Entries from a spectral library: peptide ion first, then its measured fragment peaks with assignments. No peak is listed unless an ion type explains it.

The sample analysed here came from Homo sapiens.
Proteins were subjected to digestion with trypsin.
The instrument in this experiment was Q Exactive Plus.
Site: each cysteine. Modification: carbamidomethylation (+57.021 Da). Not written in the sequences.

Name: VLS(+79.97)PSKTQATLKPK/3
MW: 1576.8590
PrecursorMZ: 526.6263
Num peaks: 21
129.102 100 y1-18
147.113 14 y1
185.164 61 a2
213.159 22 b2
226.154 29 y2-18
244.165 78 y2
282.180 17 b3-98
313.186 7 PSK internal
372.261 10 y3
380.157 10 b3
485.342 7 y4
507.818 11 y9^2+
542.328 8 y10-18^2+
551.336 15 y10^2+
586.393 13 y5
590.855 9 y11-18^2+
599.860 52 y11^2+
634.371 62 y12-98^2+
657.427 18 y6
690.915 30 y13-98^2+
886.533 22 y8
Confidence in the match: 99%